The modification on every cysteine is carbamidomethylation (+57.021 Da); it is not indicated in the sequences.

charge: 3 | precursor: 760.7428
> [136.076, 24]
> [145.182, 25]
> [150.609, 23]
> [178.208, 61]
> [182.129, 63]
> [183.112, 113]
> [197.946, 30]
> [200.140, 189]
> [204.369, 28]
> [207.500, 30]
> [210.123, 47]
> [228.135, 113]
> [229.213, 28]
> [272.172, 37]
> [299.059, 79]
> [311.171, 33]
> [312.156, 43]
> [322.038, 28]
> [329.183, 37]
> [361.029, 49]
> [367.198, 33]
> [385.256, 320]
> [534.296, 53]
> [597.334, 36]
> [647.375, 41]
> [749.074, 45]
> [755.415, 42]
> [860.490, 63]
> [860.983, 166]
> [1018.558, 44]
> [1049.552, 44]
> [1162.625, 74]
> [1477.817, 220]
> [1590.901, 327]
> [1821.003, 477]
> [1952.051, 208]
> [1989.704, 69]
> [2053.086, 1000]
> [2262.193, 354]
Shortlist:
1. QVTMTELNAIIGQQRPDLPR - very likely
PTMs: none
Calculated mass: 2279.2056 Da
Error: +0.4 ppm
Share of listed intensity explained: 70%
Bonds covered: 9 of 19
Measured neutral mass: 2279.207 Da
Order not shown by the fragments: Q1-V2, N8-R15, P16-D17, P19-R20
Annotation: [(200.140, "a2"), (210.123, "b2-H2O"), (228.135, "b2"), (272.172, "y2"), (311.171, "b3-H2O"), (312.156, "b3-NH3"), (329.183, "b3"), (385.256, "y3"), (597.334, "y5"), (860.490, "y15 2+"), (1049.552, "y9-NH3"), (1162.625, "y10-NH3"), (1477.817, "y13"), (1590.901, "y14"), (1821.003, "y16"), (1952.051, "y17"), (2053.086, "y18")]

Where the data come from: Organisms in this study: Spodoptera frugiperda and Trichoplusia ni. Conditions of this sample: strain: High Five; material: cells; extract: tryptic peptides, high pH reversed-phase prefractionated; method: MaxQuant Andromeda peak list, HCD FTMS. Peptides were produced with trypsin as the protease. Fragment peaks have been charge-reduced to 1+ wherever their charge could be determined.